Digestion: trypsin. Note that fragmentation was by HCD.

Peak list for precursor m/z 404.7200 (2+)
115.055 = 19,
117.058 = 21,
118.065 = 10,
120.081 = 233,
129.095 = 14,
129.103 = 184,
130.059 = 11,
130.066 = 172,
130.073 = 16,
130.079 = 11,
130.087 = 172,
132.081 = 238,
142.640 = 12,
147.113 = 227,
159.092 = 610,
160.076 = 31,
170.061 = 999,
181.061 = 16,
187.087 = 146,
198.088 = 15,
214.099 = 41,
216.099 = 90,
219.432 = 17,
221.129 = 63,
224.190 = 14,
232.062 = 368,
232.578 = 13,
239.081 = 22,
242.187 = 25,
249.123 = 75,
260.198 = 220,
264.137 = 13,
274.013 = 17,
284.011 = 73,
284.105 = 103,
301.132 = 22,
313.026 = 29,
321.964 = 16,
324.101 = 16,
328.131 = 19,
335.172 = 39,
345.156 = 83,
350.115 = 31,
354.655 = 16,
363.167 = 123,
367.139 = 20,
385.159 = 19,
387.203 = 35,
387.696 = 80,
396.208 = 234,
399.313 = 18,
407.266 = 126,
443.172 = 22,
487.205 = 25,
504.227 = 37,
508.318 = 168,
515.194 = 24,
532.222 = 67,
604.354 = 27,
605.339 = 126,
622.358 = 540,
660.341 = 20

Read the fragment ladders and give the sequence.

A neutral mass of 807.425 Da follows from the precursor at m/z 404.7200 with charge 2+.

y ions read from the C-terminal end; the starting point is water plus a proton (19.018):
y1 147.113: +128.095 = K
y2 260.198: +113.085 = L/I
y3 407.266: +147.068 = F
y4 508.318: +101.052 = T
y5 622.358: +114.040 = N
The gap from the last y ion to the whole peptide (MH+) is 186.07, which corresponds to W

Sequence matched: WNTFLK (theoretical mass 807.428 Da). The ladders do not distinguish L from I.

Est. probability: 0.90
Fragment assignments: 159.092 -> imm W, 622.358 -> y5, 396.208 -> precursor-17(2+), 120.081 -> imm F, 147.113 -> y1, 260.198 -> y2, 129.103 -> y1-18, 130.087 -> y1-17, 508.318 -> y4, 407.266 -> y3, 363.167 -> int(NTF), 284.105 -> b2-17, 216.099 -> int(NT), 345.156 -> int(NTF-18), 249.123 -> int(TF), 532.222 -> b4-17, 221.129 -> int(TF-28), 242.187 -> y2-18, 301.132 -> b2, 198.088 -> int(NT-18)